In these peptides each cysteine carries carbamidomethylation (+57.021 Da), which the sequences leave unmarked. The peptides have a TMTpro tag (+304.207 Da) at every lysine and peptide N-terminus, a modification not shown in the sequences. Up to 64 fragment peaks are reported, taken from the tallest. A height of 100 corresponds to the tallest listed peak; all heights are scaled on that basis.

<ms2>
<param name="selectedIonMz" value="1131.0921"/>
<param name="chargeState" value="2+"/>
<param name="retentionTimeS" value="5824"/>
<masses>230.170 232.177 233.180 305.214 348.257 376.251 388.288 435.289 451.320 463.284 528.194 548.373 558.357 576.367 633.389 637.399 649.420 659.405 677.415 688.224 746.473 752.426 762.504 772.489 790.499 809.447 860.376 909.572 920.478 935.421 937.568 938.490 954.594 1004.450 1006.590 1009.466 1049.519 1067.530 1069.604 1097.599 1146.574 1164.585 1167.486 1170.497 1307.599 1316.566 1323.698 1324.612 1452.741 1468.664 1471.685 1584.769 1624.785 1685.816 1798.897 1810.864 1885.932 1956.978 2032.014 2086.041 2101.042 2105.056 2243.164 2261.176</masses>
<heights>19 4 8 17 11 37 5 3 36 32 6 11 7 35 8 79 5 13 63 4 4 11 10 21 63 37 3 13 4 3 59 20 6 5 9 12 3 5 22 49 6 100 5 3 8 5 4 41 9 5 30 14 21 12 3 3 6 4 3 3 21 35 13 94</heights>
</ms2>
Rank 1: ASLTLFCPEEGDWK
Match probability: 99%
Molecular formula: C90[13C]14H159N19[15N]4O30S | Matched intensity: 85% | Cleavages seen: 13 of 13 | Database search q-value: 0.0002 | From protein: Microtubule-associated protein 1B (Map1b, P15205) | Precursor neutral mass: 2260.170 Da | Order taken from the database: none
Fragment annotation: {"cleaved tag": 305.21, "a1": 348.26, "b1": 376.25, "a2": 435.29, "y1": 451.32, "b2": 463.28, "int PEEGD": 528.19, "a3": 548.37, "b3-18": 558.36, "b3": 576.37, "y2": 637.40, "a4": 649.42, "b4-18": 659.41, "b4": 677.42, "y3": 752.43, "a5": 762.50, "b5-18": 772.49, "b5": 790.50, "y4": 809.45, "a6": 909.57, "y5-18": 920.48, "b6": 937.57, "y5": 938.49, "y6-18": 1049.52, "y6": 1067.53, "a7": 1069.60, "b7": 1097.60, "y7-18": 1146.57, "y7": 1164.59, "y8-17": 1307.60, "b9": 1323.70, "y8": 1324.61, "b10": 1452.74, "y9": 1471.69, "y10": 1584.77, "b12": 1624.79, "y11": 1685.82, "y12": 1798.90, "b13": 1810.86, "y13": 1885.93, "p": 2261.18}

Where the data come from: Species: Rattus norvegicus. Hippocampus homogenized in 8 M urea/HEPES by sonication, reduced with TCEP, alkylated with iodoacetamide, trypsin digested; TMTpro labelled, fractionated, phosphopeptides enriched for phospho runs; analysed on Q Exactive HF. Protein digestion was performed with trypsin. Acquisition instrument: Q Exactive HF.